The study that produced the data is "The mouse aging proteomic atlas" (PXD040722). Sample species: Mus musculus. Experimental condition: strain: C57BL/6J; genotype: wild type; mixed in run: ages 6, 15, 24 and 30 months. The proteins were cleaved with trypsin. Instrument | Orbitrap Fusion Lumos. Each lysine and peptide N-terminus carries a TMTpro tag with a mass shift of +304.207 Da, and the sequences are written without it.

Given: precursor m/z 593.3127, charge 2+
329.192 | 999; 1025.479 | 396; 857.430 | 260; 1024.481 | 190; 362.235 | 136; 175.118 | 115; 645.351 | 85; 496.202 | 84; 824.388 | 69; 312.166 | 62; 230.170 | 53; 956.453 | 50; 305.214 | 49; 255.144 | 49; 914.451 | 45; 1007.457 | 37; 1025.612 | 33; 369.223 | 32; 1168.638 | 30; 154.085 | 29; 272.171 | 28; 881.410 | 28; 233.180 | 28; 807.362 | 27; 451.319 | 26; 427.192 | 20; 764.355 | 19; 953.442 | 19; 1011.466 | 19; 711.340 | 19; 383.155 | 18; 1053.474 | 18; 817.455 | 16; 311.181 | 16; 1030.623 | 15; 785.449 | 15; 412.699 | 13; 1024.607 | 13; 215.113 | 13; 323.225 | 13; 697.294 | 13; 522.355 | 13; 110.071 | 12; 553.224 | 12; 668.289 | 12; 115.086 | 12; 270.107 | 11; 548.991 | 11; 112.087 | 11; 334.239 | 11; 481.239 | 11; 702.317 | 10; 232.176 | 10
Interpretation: GDPGPEGPR
Confidence: more likely than not, 80%
Neutral mass: 1184.611 Da
Matched peaks:
- imm R-NH3, 112.087
- y1, 175.118
- y2-NH3, 255.144
- internal DPG, 270.107
- y2, 272.171
- cleaved tag, 305.214
- y3-H2O, 311.181
- y3-NH3, 312.166
- y3, 329.192
- a1, 334.239
- b1, 362.235
- y8 2+, 412.699
- y8-NH3, 807.362
- y8, 824.388
- b6, 857.430
- b7, 914.451